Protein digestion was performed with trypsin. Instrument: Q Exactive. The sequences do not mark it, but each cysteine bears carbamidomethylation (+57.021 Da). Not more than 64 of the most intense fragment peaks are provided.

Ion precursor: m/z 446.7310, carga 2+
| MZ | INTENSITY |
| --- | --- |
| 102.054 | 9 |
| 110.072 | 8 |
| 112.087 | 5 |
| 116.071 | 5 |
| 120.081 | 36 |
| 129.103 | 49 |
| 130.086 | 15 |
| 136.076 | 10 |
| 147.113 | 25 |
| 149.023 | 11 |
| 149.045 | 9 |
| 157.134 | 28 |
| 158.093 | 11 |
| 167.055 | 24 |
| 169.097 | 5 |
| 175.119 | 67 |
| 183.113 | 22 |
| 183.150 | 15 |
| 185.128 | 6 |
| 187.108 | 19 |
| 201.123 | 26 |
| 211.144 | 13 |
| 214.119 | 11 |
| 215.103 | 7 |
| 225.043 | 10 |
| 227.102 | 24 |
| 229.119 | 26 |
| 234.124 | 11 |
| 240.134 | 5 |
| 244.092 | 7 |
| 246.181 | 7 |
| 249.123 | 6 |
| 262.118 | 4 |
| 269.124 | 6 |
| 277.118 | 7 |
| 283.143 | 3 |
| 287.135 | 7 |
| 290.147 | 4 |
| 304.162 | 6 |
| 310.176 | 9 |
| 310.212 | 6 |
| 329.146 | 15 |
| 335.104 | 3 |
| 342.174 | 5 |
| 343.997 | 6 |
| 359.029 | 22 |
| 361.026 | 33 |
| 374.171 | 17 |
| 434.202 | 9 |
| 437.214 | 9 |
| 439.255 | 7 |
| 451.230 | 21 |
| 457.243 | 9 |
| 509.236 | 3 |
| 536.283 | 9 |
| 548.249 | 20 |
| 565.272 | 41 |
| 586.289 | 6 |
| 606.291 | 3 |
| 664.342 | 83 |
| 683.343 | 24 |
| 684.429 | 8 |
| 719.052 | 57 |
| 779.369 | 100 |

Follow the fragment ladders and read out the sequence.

The precursor, m/z 446.7310 with charge state 2+, has neutral mass 891.447 Da.

Take water plus a proton (19.018) as the start and read the y series from the C-terminus:
y1 175.119: +156.101 = R
y2 304.162: +129.043 = E
y3 451.230: +147.068 = F
y4 565.272: +114.042 = N
y5 664.342: +99.070 = V
y6 779.369: +115.027 = D
The last y ion falls 113.09 short of MH+, which corresponds to L/I

matched_peptide = IDVNFER; calculated_mass = 891.445 Da. The steps do not tell L from I, so the letters chosen there are not shown by the ladders.

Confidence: firm, 99%
Explained peaks:
- 779.369: y6
- 664.342: y5
- 175.119: y1
- 565.272: y4
- 120.081: Imm-F
- 229.119: b2
- 201.123: a2
- 451.230: y3
- 548.249: y4-NH3
- 187.108: internal-DV-CO
- 329.146: internal-DVN
- 234.124: internal-NF-CO
- 158.093: y1-NH3
- 214.119: internal-VN
- 102.054: Imm-E
- 434.202: y3-NH3
- 310.176: b3-H2O
- 277.118: internal-FE
- 215.103: internal-DV
- 287.135: y2-NH3
- 249.123: internal-FE-CO
- 304.162: y2
- 112.087: Imm-R-NH3
- 262.118: internal-NF
- 283.143: y4^2+